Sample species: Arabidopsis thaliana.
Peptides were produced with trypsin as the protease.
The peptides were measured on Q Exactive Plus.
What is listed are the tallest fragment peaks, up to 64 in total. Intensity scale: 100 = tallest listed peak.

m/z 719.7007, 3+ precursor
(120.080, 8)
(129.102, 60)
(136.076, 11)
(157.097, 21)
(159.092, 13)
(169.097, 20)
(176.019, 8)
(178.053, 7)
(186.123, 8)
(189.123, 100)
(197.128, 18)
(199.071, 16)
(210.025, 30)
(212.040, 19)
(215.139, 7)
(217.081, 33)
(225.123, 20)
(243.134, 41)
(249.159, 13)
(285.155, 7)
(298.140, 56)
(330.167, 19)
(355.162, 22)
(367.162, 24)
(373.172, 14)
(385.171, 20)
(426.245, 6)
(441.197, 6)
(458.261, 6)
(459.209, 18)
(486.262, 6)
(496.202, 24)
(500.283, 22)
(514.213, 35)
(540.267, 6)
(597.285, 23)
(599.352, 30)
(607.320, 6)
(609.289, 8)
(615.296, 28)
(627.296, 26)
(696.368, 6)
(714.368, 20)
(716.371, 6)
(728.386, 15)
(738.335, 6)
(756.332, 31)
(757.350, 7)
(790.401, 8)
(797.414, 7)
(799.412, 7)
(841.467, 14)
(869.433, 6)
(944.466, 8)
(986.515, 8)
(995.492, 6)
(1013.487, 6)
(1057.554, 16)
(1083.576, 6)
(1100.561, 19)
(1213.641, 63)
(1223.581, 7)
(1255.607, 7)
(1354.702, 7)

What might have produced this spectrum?
GVSELEVGKSNLPAESELELG
ID confidence: confident
Alternative assignments: none in contention

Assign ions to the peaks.
189.12 y2+, 944.47 y9+, 1057.55 y10+, 157.10 b2+, 373.17 b4+, 486.26 b5+, 615.30 b6+, 714.37 b7+, 986.52 b10+, 1100.56 b11+, 1213.64 b12+, 607.32 b12++, 799.41 b16++, 355.16 b4-H2O+, 597.29 b6-H2O+, 696.37 b7-H2O+, 790.40 b16-H2O++, 129.10 a2+, 458.26 a5+, 298.14 internal-PAE, 330.17 internal-SEL, 385.17 internal-PAES, 459.21 internal-SELE, 514.21 internal-PAESE, 627.30 internal-PAESEL

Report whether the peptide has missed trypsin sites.
The chain stayed uncut after K9, which makes 1.

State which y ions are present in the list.
y2, y9 and y10.